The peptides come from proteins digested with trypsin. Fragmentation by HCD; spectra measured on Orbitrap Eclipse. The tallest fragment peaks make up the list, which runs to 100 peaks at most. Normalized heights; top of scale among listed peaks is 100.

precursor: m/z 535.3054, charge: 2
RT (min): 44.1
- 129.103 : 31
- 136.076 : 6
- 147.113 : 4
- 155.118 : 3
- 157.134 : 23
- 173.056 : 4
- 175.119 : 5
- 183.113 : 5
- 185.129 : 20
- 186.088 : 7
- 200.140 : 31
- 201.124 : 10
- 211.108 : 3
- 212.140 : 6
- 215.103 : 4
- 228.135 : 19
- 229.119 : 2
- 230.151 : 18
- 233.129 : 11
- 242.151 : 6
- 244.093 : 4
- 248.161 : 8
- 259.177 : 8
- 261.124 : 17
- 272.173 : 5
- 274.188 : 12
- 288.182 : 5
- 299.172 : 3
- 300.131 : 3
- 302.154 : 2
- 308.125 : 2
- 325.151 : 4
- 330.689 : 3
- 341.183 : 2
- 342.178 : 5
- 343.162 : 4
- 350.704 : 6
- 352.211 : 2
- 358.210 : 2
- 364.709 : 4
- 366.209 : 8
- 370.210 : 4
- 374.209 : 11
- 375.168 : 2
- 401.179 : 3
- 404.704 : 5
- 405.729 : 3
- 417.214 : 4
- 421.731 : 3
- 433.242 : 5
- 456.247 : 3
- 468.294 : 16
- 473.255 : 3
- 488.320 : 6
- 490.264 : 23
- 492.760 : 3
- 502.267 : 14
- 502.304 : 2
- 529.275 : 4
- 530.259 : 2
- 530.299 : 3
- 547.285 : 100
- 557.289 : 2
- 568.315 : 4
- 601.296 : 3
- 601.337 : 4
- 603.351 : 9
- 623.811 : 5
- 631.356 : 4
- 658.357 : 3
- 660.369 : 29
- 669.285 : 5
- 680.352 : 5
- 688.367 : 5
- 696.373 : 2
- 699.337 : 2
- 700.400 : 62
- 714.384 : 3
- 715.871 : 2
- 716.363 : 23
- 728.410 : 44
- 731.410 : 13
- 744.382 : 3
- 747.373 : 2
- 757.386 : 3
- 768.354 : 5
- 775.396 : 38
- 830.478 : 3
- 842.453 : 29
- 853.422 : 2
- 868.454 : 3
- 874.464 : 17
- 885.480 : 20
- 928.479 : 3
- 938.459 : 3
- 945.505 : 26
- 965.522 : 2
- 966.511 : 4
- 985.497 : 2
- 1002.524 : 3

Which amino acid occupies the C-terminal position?
Arginine (R).

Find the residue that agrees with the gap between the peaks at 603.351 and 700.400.
That is a gap of 97.049, so it matches proline (P) (residue mass 97.053).

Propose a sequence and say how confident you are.
ALGQPDTVLR
Probability: 99%

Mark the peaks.
m/z 157.13: a2
m/z 175.12: y1
m/z 185.13: b2
m/z 242.15: b3
m/z 350.70: y6++
m/z 370.21: b4
m/z 405.73: y7-H2O++
m/z 488.32: y4
m/z 603.35: y5
m/z 700.40: y6
m/z 868.45: y8-NH3
m/z 885.48: y8
Probably co-isolated: TKPYIQVDIGGGQTK (3+, m/z 535.63): y1 147.11, b2 230.15, y2 248.16, y4 433.24, b4 490.26, y6 547.29, y7 660.37, b6 731.41, y8 775.40, b7 830.48, y9 874.46, b8 945.51, y10 1002.52